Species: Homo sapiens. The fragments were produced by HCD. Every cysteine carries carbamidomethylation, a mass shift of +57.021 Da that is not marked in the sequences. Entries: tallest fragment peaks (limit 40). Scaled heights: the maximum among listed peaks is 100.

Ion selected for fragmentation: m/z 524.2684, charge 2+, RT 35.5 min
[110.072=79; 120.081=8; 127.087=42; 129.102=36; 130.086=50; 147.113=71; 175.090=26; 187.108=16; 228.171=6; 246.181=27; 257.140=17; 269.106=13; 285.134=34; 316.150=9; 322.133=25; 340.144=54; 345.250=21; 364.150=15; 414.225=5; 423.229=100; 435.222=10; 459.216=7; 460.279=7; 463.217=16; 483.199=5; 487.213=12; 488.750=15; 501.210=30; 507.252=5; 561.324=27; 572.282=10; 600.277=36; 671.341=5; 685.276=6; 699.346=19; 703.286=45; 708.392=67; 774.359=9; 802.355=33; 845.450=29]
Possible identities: {"AMHFTDVVK": 0.99}
Calculated monoisotopic mass: 1046.5219 Da | Precursor error: +0.3 ppm | From protein: Protein ATP1B4 (ATP1B4, Q9UN42) | Position in protein: 313-321 | Species: Homo sapiens | Neutral mass: 1046.522 Da | Residues whose order the peaks leave open: none
Peak annotations:
110.07: imm(H)
120.08: imm(F)
129.10: y1-18
130.09: y1-17
147.11: y1
175.09: a2
228.17: y2-18
246.18: y2
257.14: internal HF-28
269.11: internal MH
285.13: internal HF
316.15: internal TDV
322.13: b3-18
340.14: b3
345.25: y3
364.15: internal FTD
414.23: y7-18^2
423.23: y7^2
459.22: a4
460.28: y4
463.22: internal FTDV
487.21: b4
488.75: y8^2
501.21: internal HFTD
561.32: y5
685.28: b6-18
703.29: b6
708.39: y6
774.36: a7
802.36: b7
845.45: y7